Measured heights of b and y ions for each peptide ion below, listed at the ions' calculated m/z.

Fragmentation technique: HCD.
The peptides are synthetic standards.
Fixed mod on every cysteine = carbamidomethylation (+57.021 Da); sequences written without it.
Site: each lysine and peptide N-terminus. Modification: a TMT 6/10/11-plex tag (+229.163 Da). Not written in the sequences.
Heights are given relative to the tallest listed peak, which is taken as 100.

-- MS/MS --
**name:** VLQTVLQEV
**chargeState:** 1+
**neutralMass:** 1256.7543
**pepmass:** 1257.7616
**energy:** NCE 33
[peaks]
329.24 : 42 b1
375.19 : 2 y3
442.32 : 41 b2
488.27 : 1 y4
570.38 : 60 b3
671.43 : 86 b4
770.50 : 100 b5
883.58 : 67 b6
1011.64 : 37 b7
1140.68 : 27 b8

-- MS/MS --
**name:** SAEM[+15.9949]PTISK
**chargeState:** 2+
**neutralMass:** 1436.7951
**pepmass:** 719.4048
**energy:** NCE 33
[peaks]
317.20 : 37 b1
376.28 : 32 y1
387.75 : 2 y5^2+
388.24 : 33 b2
463.31 : 62 y2
517.28 : 82 b3
576.39 : 21 y3
664.32 : 42 b4
677.44 : 7 y4
774.49 : 100 y5
862.42 : 4 b6
921.53 : 10 y6
975.50 : 7 b7
1050.57 : 5 y7
1062.53 : 3 b8
1121.61 : 3 y8

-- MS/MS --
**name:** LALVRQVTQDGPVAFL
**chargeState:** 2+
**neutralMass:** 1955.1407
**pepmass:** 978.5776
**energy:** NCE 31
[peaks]
279.17 : 5 y2
343.25 : 12 b1
350.21 : 2 y3
414.29 : 6 b2
527.38 : 5 b3
546.33 : 4 y5
555.86 : 1 b8^2+
603.35 : 6 y6
619.89 : 3 b9^2+
626.44 : 4 b4
677.41 : 90 b10^2+
705.92 : 20 b11^2+
718.38 : 2 y7
754.44 : 18 b12^2+
782.54 : 2 b5
803.98 : 72 b13^2+
839.50 : 100 b14^2+
846.44 : 2 y8
910.60 : 1 b6
913.03 : 40 b15^2+
947.48 : 5 y9
1009.67 : 6 b7
1110.72 : 4 b8
1238.78 : 5 b9
1330.71 : 3 y12
1353.81 : 15 b10
1410.83 : 8 b11
1429.78 : 2 y13
1542.86 : 2 y14
1606.95 : 3 b13
1613.90 : 3 y15
1677.98 : 2 b14

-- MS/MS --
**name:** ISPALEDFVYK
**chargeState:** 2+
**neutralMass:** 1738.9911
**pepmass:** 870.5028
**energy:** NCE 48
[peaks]
343.25 : 100 b1
376.28 : 56 y1
430.29 : 70 b2
527.34 : 5 b3
539.34 : 51 y2
598.38 : 35 b4
638.41 : 13 y3
711.46 : 13 b5
785.48 : 10 y4
840.50 : 6 b6
900.50 : 3 y5
955.53 : 30 b7
1102.60 : 4 b8

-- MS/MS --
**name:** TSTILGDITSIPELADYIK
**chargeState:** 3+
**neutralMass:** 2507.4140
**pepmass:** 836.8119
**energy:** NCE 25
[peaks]
376.28 : 42 y1
489.36 : 23 y2
589.34 : 36 y8^2+
632.38 : 11 b4
652.42 : 12 y3
745.47 : 4 b5
767.45 : 16 y4
838.49 : 17 y5
917.51 : 34 b7
951.57 : 6 y6
1030.60 : 10 b8
1080.61 : 5 y7
1131.65 : 4 b9
1177.67 : 100 y8
1218.68 : 9 b10
1331.76 : 24 b11

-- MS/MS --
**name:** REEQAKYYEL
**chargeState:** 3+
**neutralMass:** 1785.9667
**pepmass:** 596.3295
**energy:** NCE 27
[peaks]
132.10 : 18 y1
258.16 : 41 b2^2+
261.14 : 18 y2
322.68 : 100 b3^2+
386.71 : 24 b4^2+
422.23 : 24 b5^2+
572.32 : 12 y7^2+
600.86 : 59 b6^2+
682.39 : 35 b7^2+
763.92 : 29 b8^2+
828.44 : 29 b9^2+
1015.57 : 12 y6
1143.62 : 12 y7

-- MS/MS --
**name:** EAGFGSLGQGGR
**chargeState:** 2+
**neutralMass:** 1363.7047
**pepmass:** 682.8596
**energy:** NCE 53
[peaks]
175.12 : 53 y1
232.14 : 9 y2
289.16 : 15 y3
359.21 : 100 b1
417.22 : 7 y4
430.25 : 40 b2
474.24 : 10 y5
487.27 : 72 b3
587.33 : 6 y6
634.34 : 26 b4
691.36 : 36 b5
731.38 : 5 y8
778.39 : 18 b6

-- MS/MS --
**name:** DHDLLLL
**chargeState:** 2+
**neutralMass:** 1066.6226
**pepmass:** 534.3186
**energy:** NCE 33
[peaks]
132.10 : 2 y1
245.19 : 12 y2
345.20 : 1 b1
355.69 : 100 b4^2+
412.23 : 35 b5^2+
468.77 : 2 b6^2+
482.26 : 2 b2
597.28 : 18 b3
710.37 : 22 b4
823.45 : 18 b5
936.54 : 1 b6

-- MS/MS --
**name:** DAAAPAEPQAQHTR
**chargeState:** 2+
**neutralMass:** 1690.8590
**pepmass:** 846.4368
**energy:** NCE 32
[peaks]
175.12 : 11 y1
345.20 : 27 b1
413.23 : 4 y3
416.23 : 22 b2
487.27 : 49 b3
541.28 : 3 y4
558.31 : 100 b4
567.79 : 3 y10^2+
603.30 : 3 y11^2+
612.32 : 5 y5
726.40 : 7 b6
759.38 : 3 b13^2+
855.44 : 40 b7
966.48 : 7 y8
1037.51 : 5 y9
1080.55 : 3 b9
1134.57 : 98 y10
1151.59 : 2 b10
1205.60 : 24 y11
1276.64 : 19 y12
1279.65 : 6 b11
1347.68 : 23 y13
1416.71 : 3 b12
1517.75 : 6 b13

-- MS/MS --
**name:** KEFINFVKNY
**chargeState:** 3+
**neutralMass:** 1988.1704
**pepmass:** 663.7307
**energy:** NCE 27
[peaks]
294.22 : 8 b1^2+
296.12 : 6 y2
358.74 : 52 b2^2+
432.27 : 59 b3^2+
450.26 : 4 y5^2+
488.82 : 88 b4^2+
545.84 : 90 b5^2+
619.37 : 100 b6^2+
653.38 : 83 y3
668.91 : 77 b7^2+
752.45 : 44 y4
847.53 : 9 b8^2+
899.52 : 26 y5
976.62 : 8 b4
1013.56 : 31 y6
1126.65 : 11 y7
1273.71 : 7 y8

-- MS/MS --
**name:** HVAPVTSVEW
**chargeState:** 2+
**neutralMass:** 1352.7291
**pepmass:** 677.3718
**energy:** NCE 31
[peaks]
205.10 : 32 y1
334.14 : 5 y2
367.23 : 48 b1
417.76 : 15 b6^2+
461.27 : 13 b7^2+
466.30 : 33 b2
510.81 : 3 b8^2+
537.33 : 100 b3
575.33 : 4 b9^2+
634.39 : 3 b4
733.46 : 37 b5
834.50 : 21 b6
921.54 : 32 b7
1020.60 : 26 b8
1149.65 : 20 b9

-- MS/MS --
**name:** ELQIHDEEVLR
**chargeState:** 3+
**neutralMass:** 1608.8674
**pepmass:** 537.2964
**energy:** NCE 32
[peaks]
175.12 : 22 y1
288.20 : 3 y2
359.21 : 8 b1
387.27 : 10 y3
425.75 : 23 b5^2+
449.22 : 67 y7^2+
472.30 : 23 b2
483.27 : 31 b6^2+
505.77 : 7 y8^2+
516.31 : 14 y4
547.79 : 15 b7^2+
600.36 : 90 b3
612.31 : 34 b8^2+
626.34 : 3 y10^2+
645.36 : 39 y5
661.84 : 16 b9^2+
713.44 : 72 b4
718.39 : 3 b10^2+
760.38 : 100 y6
850.50 : 1 b5
897.44 : 42 y7
1010.53 : 7 y8